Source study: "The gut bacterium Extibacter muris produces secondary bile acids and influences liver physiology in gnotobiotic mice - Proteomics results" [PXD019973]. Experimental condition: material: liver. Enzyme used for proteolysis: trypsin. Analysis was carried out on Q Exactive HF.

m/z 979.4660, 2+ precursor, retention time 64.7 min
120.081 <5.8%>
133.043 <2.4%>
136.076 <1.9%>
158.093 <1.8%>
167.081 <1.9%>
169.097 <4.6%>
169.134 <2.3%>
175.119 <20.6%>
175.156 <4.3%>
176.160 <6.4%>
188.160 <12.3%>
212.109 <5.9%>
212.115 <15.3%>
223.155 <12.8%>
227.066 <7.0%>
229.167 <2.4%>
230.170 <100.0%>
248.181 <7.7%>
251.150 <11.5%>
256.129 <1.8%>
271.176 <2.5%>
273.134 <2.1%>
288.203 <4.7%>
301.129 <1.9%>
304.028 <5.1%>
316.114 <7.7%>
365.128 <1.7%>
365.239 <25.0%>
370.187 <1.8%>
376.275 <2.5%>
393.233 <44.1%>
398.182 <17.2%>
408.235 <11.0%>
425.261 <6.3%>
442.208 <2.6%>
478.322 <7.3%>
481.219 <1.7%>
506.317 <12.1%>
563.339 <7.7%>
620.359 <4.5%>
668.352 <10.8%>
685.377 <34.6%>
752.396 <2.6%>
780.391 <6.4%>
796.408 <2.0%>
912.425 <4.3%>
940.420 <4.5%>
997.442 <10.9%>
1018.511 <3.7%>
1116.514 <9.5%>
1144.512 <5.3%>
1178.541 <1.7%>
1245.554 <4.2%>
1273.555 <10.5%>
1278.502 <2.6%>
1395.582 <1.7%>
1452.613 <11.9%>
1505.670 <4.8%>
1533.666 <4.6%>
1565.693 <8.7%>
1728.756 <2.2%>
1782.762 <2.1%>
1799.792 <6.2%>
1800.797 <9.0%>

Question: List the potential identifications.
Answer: (+229.16)-YIGGC(+57.02)C(+57.02)GFEPYHIR (prob. 99%)

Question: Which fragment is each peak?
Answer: 120.081 is imm(F); 133.043 is imm(C(cam)); 136.076 is imm(Y); 158.093 is y1-17; 175.119 is y1; 223.155 is internal HI-28; 230.170 is cleaved tag; 251.150 is internal HI; 271.176 is y2-17; 273.134 is internal YH-28; 288.203 is y2; 301.129 is internal YH; 365.128 is internal C(+57.02)GF; 365.239 is a1; 393.233 is b1; 398.182 is internal PYH; 408.235 is y3-17; 425.261 is y3; 478.322 is a2; 506.317 is b2; 563.339 is b3; 620.359 is b4; 668.352 is y5-17; 685.377 is y5; 752.396 is a5; 780.391 is b5; 796.408 is y6-18; 912.425 is a6; 940.420 is b6; 997.442 is b7; 1018.511 is y8; 1116.514 is a8; 1144.512 is b8; 1178.541 is y9; 1245.554 is a9; 1273.555 is b9; 1395.582 is y11; 1452.613 is y12; 1505.670 is a11; 1533.666 is b11; 1565.693 is y13

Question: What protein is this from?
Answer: Betaine--homocysteine S-methyltransferase 1 (Bhmt, O35490), residues 295 to 308; it is shared, with other genes numbering 1.

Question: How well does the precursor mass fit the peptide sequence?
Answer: Computed m/z 979.4662, giving -0.2 ppm error.